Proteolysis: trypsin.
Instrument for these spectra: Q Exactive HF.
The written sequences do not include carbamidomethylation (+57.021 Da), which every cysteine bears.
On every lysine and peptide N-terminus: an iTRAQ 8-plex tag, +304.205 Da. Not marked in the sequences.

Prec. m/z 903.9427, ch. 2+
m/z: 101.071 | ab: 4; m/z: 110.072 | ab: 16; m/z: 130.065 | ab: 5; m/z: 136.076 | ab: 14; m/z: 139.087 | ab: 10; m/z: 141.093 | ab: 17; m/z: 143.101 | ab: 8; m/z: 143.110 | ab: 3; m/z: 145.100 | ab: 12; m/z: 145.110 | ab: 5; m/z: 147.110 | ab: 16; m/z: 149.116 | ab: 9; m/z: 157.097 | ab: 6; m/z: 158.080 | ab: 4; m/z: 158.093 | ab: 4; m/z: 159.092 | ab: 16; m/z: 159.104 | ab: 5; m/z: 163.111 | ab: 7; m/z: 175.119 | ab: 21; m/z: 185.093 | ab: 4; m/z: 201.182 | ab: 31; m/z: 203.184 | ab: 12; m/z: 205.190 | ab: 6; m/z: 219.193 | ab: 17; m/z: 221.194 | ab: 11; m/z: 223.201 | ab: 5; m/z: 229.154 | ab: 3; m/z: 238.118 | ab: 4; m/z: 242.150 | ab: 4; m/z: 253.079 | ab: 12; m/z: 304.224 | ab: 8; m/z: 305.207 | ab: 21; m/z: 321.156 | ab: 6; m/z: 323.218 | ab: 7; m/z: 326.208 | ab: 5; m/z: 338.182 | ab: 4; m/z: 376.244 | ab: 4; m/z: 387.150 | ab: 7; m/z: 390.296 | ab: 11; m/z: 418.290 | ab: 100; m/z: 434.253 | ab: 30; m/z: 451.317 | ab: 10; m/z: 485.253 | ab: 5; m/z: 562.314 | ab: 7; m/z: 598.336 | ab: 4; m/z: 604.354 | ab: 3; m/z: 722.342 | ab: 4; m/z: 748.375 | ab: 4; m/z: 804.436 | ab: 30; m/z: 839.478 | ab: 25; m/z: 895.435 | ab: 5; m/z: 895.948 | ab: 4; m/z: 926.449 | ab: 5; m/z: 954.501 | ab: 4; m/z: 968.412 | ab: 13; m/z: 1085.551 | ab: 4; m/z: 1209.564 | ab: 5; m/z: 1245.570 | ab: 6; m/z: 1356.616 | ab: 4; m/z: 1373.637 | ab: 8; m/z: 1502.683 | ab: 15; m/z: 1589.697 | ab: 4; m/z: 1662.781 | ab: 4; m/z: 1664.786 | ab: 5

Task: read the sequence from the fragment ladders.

Since the precursor at m/z 903.9427 has charge 2+, its neutral mass is 1805.871 Da.

Reading from the C-terminal end, the y series starts at water plus a proton (19.018):
y1 175.119: +156.101 = R
y2 338.182: +163.063 = Y
y3 485.253: +147.071 = F
y4 598.336: +113.083 = L/I
y6 839.478: +241.142 = tentatively L/I + Q, order unknown
y7 954.501: +115.023 = D
y8 1085.551: +131.050 = M
y9 1245.570: +160.019 = C(+57.02)
y10 1373.637: +128.067 = Q
Whole peptide (MH+) minus the last y ion: 433.24 = E with the terminal +304.21

b ladder as read from the N-terminus, with a proton (1.007) as the base:
b1 434.253: +433.246 = E with the terminal +304.21
b2 562.314: +128.061 = Q
b3 722.342: +160.028 = C(+57.02)
b5 968.412: +246.070 = tentatively D + M, order unknown
b7 1209.564: +241.152 = tentatively L/I + Q, order unknown

Combined: EQCMD[241.152 Da]LFYR. These steps give only the mass of each gap. Read L as L or I.

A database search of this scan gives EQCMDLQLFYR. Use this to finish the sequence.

LQ accounts for the 241.152 gap (calc. 241.143).
Peptide mass: 1805.875 Da (calculated).

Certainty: firm, 99%
Annotated peaks: immonium Q = 101.071 | immonium Y = 136.076 | y1-NH3 = 158.093 | y1 = 175.119 | y2-NH3 = 321.156 | y2 = 338.182 | b1 = 434.253 | y3 = 485.253 | b2 = 562.314 | y4 = 598.336 | b3 = 722.342 | y6 = 839.478 | p-NH3^2 = 895.435 | y7 = 954.501 | b5 = 968.412 | y8 = 1085.551 | b7 = 1209.564 | y9 = 1245.570 | y10-NH3 = 1356.616 | y10 = 1373.637